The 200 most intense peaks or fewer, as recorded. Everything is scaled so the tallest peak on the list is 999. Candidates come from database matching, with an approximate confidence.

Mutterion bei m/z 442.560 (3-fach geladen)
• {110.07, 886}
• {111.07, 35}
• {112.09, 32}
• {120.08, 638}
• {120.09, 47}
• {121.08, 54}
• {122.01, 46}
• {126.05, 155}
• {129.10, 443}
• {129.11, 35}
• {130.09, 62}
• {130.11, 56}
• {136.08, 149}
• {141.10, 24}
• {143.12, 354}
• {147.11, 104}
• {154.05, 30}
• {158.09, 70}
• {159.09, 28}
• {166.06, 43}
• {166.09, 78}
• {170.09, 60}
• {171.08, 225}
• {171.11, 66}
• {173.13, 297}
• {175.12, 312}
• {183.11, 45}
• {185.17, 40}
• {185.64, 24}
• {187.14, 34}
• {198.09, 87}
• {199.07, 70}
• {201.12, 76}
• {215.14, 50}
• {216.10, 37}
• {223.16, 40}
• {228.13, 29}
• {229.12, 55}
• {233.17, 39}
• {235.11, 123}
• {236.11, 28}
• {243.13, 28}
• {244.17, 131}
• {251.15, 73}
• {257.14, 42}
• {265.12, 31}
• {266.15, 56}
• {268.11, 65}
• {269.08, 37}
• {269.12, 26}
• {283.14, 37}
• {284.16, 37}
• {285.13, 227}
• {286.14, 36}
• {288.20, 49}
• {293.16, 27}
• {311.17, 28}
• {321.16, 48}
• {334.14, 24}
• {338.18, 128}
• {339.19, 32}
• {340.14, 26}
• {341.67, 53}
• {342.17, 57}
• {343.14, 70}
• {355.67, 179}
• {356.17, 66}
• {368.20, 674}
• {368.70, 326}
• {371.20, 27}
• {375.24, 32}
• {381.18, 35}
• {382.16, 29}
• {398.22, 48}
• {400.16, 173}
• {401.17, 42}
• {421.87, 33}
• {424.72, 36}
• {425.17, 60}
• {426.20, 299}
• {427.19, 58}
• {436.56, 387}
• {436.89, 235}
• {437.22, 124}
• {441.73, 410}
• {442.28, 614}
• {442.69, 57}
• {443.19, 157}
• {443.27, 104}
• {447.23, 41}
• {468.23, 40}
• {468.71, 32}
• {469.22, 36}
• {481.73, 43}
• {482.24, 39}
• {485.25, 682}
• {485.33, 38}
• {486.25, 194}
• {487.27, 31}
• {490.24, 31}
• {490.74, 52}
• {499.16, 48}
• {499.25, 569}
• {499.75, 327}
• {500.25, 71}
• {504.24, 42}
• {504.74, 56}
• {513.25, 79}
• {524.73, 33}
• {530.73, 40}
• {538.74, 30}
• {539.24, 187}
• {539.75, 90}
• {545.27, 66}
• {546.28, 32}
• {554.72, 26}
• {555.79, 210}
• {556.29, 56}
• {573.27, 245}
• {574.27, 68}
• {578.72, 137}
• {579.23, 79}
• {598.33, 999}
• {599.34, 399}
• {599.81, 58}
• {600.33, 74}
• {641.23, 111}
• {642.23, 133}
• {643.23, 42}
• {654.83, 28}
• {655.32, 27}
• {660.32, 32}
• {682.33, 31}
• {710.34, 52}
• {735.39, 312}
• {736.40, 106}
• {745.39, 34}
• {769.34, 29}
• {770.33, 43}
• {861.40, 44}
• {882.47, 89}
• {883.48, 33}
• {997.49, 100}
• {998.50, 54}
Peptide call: QSLDFHLFYR
Match probability: 99%
Other possibilities: none
Modified residues: none
Theoretical neutral mass: 1324.6564 Da
Bond coverage: 8 of 9
Protein match: Spectrin alpha chain, erythrocytic 1 (Spta1, D4A678)
Organism: Rattus norvegicus
Order not fixed by the main ion series: Q1-S2
Fragment assignments: 598.33: y(4) | 110.07: imm H | 485.25: y(3) | 368.20: y(5)^2 | 120.08: imm F | 499.25: y(7)^2 | 599.34: y(4) iso1 | 436.56: p-H2O^3 | 499.75: y(7)^2 iso1 | 368.70: y(5)^2 iso1 | 175.12: y(1) | 735.39: y(5) | 426.20: b(4)-H2O | 173.13: internal SL-CO | 573.27: b(5)-H2O | 436.89: p-H2O^3 iso1 | 285.13: internal FH | 555.79: y(8)^2 | 486.25: y(3) iso1 | 355.67: b(6)-H2O^2 | 400.16: internal DFH | 136.08: imm Y | 338.18: y(2) | 437.22: p-H2O^3 iso2 | 736.40: y(5) iso1 | 997.49: y(7) | 882.47: y(6) | 198.09: b(2)-H2O | 513.25: internal LDFH | 201.12: internal SL | 251.15: internal HL | 500.25: y(7)^2 iso2 | 199.07: b(2)-NH3 | 158.09: y(1)-NH3 | 574.27: b(5)-H2O iso1 | 356.17: b(6)-H2O^2 iso1 | 556.29: y(8)^2 iso1 | 229.12: internal LD | 121.08: imm F iso1 | 998.50: y(7) iso1 | 321.16: y(2)-NH3 | 398.22: internal FHL | 183.11: internal SL-H2O | 257.14: internal FH-CO | 401.17: internal DFH iso1 | 223.16: internal HL-CO | 468.23: y(3)-NH3 | 216.10: b(2) | 286.14: internal FH iso1 | 129.11: imm R | 111.07: imm H iso1 | 883.48: y(6) iso1 | 339.19: y(2) iso1 | 112.09: imm R-NH3 | 490.24: y(7)-H2O^2 | 311.17: b(3)-H2O | 243.13: y(3)^2

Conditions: Sample source (organism): Rattus norvegicus. Digest: trypsin. Measured on Orbitrap Exploris 480 (HCD).